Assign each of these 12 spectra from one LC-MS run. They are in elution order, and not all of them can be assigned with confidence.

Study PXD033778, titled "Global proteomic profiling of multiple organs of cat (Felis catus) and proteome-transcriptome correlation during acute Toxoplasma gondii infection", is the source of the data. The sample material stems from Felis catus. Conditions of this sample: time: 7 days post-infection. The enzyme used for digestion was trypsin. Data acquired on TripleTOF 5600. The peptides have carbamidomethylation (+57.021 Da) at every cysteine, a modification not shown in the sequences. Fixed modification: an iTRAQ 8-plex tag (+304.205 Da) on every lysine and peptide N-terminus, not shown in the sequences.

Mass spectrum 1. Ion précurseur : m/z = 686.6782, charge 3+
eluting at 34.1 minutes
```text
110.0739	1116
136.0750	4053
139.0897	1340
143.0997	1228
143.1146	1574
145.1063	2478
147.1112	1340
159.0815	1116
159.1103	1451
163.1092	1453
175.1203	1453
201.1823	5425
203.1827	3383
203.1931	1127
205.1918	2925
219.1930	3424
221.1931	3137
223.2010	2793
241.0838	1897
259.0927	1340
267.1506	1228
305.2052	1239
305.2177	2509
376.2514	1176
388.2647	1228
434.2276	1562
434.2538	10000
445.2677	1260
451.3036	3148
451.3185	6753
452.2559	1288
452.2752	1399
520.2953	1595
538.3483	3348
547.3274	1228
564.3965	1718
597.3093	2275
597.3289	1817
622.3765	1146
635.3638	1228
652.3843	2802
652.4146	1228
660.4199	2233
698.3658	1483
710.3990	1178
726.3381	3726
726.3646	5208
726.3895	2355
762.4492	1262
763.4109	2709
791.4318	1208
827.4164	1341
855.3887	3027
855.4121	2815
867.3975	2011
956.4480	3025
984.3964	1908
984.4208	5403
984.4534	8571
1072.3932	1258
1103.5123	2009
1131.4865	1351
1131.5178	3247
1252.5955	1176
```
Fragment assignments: 451.3185 = y1, 538.3483 = y2, 652.3843 = y3, 434.2538 = b1, 597.3093 = b2, 726.3646 = b3, 855.4121 = b4, 984.4534 = b5, 1131.5178 = b6, 635.3638 = y3-NH3, 762.4492 = y4-H2O, 763.4109 = y4-NH3, 698.3658 = a3, 956.4480 = a5, 136.0750 = Imm-Y
Proposed peptides: {"EYEEEFFQNSK": "secure"}

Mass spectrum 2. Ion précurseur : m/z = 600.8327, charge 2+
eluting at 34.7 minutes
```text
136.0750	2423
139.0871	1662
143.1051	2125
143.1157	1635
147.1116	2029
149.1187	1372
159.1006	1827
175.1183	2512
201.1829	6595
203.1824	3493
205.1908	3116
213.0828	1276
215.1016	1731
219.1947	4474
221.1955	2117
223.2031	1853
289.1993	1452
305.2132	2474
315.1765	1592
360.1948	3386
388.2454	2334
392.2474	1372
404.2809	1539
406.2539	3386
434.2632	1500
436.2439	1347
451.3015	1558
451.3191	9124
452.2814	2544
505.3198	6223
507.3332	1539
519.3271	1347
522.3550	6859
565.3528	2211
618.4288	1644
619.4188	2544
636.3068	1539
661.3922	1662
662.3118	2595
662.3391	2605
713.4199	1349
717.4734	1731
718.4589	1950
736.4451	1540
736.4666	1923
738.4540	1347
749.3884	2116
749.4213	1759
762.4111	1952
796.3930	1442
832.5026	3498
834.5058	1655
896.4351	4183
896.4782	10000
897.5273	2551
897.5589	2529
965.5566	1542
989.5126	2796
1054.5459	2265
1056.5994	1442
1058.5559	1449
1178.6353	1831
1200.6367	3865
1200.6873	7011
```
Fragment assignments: 175.1183 = y1, 360.1948 = y3, 636.3068 = y5, 749.3884 = y6, 452.2814 = b1, 305.2132 = tag ion
Proposed peptides: {"FLFEGQR": "probable"}

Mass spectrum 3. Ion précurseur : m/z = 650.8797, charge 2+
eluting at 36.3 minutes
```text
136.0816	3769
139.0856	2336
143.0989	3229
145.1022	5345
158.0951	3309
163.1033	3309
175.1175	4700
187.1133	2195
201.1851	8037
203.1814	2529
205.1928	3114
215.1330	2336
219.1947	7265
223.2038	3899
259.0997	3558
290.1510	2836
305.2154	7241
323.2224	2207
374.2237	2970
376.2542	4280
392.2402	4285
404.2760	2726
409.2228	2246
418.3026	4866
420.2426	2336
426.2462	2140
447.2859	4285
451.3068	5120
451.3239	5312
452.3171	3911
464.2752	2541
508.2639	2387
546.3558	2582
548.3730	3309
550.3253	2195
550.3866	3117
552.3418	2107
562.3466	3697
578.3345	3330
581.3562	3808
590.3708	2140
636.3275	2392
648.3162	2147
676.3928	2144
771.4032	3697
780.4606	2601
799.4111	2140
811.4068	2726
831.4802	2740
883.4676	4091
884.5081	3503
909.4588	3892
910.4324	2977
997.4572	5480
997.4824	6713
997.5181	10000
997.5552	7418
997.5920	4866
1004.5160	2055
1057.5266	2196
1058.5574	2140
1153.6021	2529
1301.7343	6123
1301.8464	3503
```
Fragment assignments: 175.1175 = y1, 426.2462 = y4, 883.4676 = y8, 418.3026 = b1, 158.0951 = y1-NH3, 409.2228 = y4-NH3, 305.2154 = tag ion
Proposed peptides: {"LLWASPPGR": "uncertain"}

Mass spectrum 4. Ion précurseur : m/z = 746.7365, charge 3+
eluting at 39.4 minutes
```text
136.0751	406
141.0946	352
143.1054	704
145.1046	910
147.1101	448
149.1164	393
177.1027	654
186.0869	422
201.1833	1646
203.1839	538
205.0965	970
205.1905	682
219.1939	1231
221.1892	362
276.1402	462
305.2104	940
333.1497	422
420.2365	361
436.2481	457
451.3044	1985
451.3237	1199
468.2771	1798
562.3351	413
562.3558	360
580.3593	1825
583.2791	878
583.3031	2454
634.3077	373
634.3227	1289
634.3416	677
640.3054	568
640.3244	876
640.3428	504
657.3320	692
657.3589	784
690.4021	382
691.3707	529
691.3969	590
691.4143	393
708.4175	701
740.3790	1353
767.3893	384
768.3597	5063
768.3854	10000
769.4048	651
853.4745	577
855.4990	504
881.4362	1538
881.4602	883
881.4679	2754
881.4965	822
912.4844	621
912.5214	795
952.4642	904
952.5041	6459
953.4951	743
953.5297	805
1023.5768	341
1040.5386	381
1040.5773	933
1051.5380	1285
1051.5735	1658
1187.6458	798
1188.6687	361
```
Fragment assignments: 451.3237 = y1, 580.3593 = y2, 708.4175 = y3, 855.4990 = y4, 912.5214 = y5, 1040.5773 = y7, 1187.6458 = y8, 468.2771 = b1, 583.3031 = b2, 640.3244 = b3, 768.3854 = b4, 881.4679 = b5, 952.5041 = b6, 1051.5735 = b7, 562.3558 = y2-H2O, 690.4021 = y3-H2O, 691.3969 = y3-NH3, 853.4745 = a5, 1023.5768 = a7, 177.1027 = internal FG-CO, 186.0869 = internal GQ, 205.0965 = internal FG, 136.0751 = Imm-Y, 305.2104 = tag ion
Proposed peptides: {"YDGQIAVFGAGFQEK": "secure"}

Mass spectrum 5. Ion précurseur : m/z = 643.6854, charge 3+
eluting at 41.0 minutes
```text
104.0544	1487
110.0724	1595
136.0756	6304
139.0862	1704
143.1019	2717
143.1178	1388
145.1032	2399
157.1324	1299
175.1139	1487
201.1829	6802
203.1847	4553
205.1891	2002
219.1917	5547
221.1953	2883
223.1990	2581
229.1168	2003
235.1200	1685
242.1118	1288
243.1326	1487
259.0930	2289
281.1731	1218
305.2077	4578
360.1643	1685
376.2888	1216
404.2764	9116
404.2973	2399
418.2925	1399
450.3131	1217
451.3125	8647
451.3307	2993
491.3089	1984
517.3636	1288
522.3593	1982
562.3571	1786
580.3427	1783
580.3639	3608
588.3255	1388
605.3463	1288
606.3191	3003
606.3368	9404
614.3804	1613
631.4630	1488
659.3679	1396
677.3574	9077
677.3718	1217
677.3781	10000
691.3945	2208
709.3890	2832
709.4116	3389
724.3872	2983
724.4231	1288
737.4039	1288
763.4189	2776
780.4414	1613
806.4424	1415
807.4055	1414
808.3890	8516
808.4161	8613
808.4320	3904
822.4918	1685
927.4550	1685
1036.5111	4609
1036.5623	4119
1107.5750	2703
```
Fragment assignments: 451.3125 = y1, 580.3639 = y2, 709.4116 = y3, 822.4918 = y4, 404.2764 = b1, 491.3089 = b2, 606.3368 = b3, 677.3781 = b4, 808.4161 = b5, 1036.5111 = b7, 1107.5750 = b8, 562.3571 = y2-H2O, 691.3945 = y3-H2O, 588.3255 = b3-H2O, 659.3679 = b4-H2O, 376.2888 = a1, 104.0544 = Imm-M
Proposed peptides: {"VSDAMIDAIEEK": "secure"}

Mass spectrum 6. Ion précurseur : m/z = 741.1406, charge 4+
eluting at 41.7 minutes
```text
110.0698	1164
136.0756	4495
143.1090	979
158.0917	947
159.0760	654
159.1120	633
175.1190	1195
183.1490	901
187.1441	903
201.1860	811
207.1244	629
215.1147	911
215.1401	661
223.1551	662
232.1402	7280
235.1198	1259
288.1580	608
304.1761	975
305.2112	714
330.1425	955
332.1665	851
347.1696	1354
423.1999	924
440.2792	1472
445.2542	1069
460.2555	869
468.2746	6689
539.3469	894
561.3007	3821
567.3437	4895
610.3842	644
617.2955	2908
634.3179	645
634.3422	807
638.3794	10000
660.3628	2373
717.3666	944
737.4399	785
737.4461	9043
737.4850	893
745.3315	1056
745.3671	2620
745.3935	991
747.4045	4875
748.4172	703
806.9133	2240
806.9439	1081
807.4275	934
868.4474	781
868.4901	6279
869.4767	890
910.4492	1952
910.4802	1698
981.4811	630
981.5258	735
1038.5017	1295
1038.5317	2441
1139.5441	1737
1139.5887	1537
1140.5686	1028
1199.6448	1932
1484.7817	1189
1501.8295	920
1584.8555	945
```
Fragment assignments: 175.1190 = y1, 232.1402 = y2, 347.1696 = y3, 460.2555 = y4, 561.3007 = y5, 660.3628 = y6, 747.4045 = y7, 910.4492 = y8, 981.4811 = y9, 1038.5317 = y10, 1139.5887 = y11, 468.2746 = b1, 567.3437 = b2, 638.3794 = b3, 737.4461 = b4, 868.4901 = b5, 1199.6448 = b8, 1484.7817 = b11, 806.9133 = b12²⁺, 158.0917 = y1-NH3, 215.1147 = y2-NH3, 330.1425 = y3-NH3, 440.2792 = a1, 539.3469 = a2, 610.3842 = a3, 159.0760 = internal TG, 187.1441 = internal LT-CO, 207.1244 = internal PH-CO, 215.1401 = internal LT, 235.1198 = internal PH, 423.1999 = internal HIGD, 445.2542 = internal PPHI, 110.0698 = Imm-H, 136.0756 = Imm-Y, 305.2112 = tag ion
Proposed peptides: {"YVAVMPPHIGDQPLTGAYSVTLDGR": "secure"}

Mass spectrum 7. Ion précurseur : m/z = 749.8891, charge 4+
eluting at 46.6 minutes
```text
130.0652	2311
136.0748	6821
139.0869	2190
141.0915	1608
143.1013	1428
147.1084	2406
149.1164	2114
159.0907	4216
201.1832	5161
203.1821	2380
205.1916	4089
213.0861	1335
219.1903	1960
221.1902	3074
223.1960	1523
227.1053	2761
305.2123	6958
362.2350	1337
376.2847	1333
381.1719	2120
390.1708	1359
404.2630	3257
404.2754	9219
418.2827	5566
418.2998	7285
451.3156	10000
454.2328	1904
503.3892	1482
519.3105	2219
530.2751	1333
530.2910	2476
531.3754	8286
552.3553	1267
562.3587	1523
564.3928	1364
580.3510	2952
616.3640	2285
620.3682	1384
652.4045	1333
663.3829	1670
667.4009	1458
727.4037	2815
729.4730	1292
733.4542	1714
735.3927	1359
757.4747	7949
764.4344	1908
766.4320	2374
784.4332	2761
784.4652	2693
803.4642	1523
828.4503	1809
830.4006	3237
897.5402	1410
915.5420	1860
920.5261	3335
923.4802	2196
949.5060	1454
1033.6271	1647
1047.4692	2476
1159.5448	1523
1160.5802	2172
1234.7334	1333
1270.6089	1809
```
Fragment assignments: 530.2910 = y4, 830.4006 = y7, 1159.5448 = y10, 404.2754 = b1, 616.3640 = b3, 915.5420 = b6, 784.4652 = b5-H2O, 897.5402 = b6-H2O, 376.2847 = a1, 305.2123 = tag ion
Proposed peptides: {"VPDVSILEPLQDVQLSEGQDAHFR": "probable"}

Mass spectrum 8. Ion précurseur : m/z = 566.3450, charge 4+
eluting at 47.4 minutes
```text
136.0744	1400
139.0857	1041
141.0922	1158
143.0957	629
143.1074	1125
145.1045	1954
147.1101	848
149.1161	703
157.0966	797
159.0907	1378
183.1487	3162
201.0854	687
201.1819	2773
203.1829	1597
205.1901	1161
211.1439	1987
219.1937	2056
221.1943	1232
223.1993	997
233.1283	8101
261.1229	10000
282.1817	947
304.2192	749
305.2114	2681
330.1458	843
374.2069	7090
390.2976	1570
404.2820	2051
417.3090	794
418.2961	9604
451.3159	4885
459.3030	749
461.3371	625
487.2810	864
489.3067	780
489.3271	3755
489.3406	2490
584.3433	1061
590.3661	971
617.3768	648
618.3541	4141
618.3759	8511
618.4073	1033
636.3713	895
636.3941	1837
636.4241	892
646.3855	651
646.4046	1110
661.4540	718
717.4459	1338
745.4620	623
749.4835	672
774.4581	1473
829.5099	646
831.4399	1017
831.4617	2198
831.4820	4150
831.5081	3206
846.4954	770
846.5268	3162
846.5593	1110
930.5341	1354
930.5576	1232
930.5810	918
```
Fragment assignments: 451.3159 = y1, 636.3941 = y3, 749.4835 = y4, 846.5268 = y5, 418.2961 = b1, 489.3271 = b2, 618.3759 = b3, 717.4459 = b4, 774.4581 = b5, 831.4820 = b6, 930.5576 = b7, 829.5099 = y5-NH3, 390.2976 = a1, 461.3371 = a2, 282.1817 = internal PLA, 374.2069 = internal PYL, 584.3433 = internal PYLLP, 136.0744 = Imm-Y, 305.2114 = tag ion
Proposed peptides: {"IAEVGGVPYLLPLANK": "secure"}

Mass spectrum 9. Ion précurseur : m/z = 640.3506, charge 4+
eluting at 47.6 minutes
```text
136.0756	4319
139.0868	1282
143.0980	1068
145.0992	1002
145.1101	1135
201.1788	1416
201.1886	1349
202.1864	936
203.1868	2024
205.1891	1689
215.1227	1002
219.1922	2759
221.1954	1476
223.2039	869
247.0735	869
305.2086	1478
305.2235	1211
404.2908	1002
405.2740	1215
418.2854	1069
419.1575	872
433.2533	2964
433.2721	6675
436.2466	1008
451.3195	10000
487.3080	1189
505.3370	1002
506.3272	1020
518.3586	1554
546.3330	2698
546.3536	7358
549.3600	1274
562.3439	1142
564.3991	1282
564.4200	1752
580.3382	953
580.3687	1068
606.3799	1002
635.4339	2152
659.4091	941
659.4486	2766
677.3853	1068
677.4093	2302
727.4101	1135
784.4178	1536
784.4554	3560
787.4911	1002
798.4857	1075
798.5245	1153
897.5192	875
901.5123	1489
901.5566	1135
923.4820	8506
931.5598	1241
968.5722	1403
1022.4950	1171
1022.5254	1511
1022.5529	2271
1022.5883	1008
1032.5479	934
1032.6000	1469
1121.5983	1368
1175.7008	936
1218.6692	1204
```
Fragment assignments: 451.3195 = y1, 580.3687 = y2, 784.4554 = y4, 897.5192 = y5, 968.5722 = y6, 433.2721 = b1, 546.3536 = b2, 659.4486 = b3, 787.4911 = b4, 901.5566 = b6, 1032.6000 = b7, 1218.6692 = b9, 562.3439 = y2-H2O, 405.2740 = a1, 518.3586 = a2
Proposed peptides: {"QLIQGGMADCVLALGFEK": "secure"}

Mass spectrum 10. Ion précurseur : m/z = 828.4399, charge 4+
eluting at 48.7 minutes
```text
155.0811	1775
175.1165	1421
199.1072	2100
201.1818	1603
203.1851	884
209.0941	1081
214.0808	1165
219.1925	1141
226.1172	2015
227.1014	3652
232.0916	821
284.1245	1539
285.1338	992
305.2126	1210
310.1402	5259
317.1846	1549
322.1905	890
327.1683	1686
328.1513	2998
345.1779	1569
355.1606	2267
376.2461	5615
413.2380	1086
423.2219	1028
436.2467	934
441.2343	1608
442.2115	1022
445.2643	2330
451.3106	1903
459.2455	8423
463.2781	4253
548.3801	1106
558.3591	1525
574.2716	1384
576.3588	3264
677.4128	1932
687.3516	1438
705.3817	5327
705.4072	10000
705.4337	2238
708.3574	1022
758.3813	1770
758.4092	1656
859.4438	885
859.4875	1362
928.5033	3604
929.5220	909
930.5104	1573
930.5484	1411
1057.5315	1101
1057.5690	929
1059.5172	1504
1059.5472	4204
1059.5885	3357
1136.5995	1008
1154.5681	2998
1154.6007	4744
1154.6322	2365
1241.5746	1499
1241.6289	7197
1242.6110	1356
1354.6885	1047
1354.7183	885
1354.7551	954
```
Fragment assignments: 175.1165 = y1, 322.1905 = y2, 459.2455 = y3, 574.2716 = y4, 687.3516 = y5, 758.3813 = y6, 436.2467 = y7²⁺, 928.5033 = y8, 1057.5315 = y9, 1154.6007 = y10, 1241.6289 = y11, 1354.7183 = y12, 376.2461 = b1, 463.2781 = b2, 576.3588 = b3, 705.4072 = b4, 859.4875 = b6, 930.5104 = b7, 1059.5472 = b8, 441.2343 = y3-H2O, 442.2115 = y3-NH3, 1136.5995 = y10-H2O, 445.2643 = b2-H2O, 558.3591 = b3-H2O, 548.3801 = a3, 677.4128 = a4, 155.0811 = internal PG, 199.1072 = internal EP-CO, 214.0808 = internal SSG-H2O, 226.1172 = internal PGA, 227.1014 = internal EP, 232.0916 = internal SSG, 284.1245 = internal EPG, 285.1338 = internal HF, 310.1402 = internal PET-H2O, 328.1513 = internal PET, 345.1779 = internal ISSG, 355.1606 = internal EPGA, 413.2380 = internal LAID, 305.2126 = tag ion
Proposed peptides: {"ASLEPGAEPETIISSGLISPEGLAIDHFR": "secure"}

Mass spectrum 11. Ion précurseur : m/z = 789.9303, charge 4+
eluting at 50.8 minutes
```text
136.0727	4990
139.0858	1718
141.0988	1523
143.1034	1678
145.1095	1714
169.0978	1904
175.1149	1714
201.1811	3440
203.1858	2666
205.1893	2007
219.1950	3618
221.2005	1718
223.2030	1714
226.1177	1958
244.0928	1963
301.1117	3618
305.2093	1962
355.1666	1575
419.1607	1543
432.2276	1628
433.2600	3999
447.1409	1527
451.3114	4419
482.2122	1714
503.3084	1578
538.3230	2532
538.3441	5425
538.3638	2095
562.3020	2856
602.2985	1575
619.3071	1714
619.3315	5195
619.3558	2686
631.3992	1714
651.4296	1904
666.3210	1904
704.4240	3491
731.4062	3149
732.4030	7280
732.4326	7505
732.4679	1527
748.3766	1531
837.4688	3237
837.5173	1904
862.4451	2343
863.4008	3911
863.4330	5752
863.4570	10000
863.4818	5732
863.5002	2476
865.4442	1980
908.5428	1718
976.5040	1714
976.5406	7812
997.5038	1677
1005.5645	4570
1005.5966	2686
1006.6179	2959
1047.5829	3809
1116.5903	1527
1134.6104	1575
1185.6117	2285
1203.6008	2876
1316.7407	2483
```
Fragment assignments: 451.3114 = y1, 538.3441 = y2, 651.4296 = y3, 908.5428 = y6, 1005.5966 = y7, 619.3315 = b3, 732.4326 = b4, 863.4570 = b5, 976.5406 = b6, 1047.5829 = b7, 1134.6104 = b8, 602.2985 = b3-NH3, 1116.5903 = b8-H2O, 1316.7407 = b10-H2O, 704.4240 = a4, 226.1177 = internal PAG, 301.1117 = internal NEG, 305.2093 = tag ion
Proposed peptides: {"QEGLMIASSLLNEGYLQPAGELSK": "probable"}

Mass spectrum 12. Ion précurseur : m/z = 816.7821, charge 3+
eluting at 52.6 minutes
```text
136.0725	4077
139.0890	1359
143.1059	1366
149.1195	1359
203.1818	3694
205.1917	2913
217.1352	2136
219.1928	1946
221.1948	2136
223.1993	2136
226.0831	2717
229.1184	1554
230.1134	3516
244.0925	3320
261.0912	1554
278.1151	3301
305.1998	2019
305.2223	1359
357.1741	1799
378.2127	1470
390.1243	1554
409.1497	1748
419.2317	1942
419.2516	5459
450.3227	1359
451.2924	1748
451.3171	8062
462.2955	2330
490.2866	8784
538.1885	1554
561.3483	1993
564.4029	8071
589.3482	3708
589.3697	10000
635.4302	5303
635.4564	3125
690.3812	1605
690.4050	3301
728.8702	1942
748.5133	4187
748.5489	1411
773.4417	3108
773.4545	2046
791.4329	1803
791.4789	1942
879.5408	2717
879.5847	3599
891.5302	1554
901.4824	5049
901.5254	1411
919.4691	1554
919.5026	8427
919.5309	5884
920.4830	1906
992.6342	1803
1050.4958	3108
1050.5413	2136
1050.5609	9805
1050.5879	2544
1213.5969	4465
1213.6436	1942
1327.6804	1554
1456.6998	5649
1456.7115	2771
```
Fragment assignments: 451.3171 = y1, 564.4029 = y2, 635.4302 = y3, 748.5133 = y4, 992.6342 = y6, 561.3483 = y7²⁺, 419.2516 = b1, 490.2866 = b2, 589.3697 = b3, 690.4050 = b4, 919.5026 = b6, 1050.5609 = b7, 1213.5969 = b8, 1327.6804 = b9, 1456.6998 = b10, 773.4417 = b5-H2O, 901.4824 = b6-H2O, 462.2955 = a2, 226.0831 = internal NE-H2O, 230.1134 = internal TQ, 244.0925 = internal NE, 357.1741 = internal NEI, 409.1497 = internal MYN, 136.0725 = Imm-Y
Proposed peptides: {"NAVTTQMYNEIMLALK": "secure"}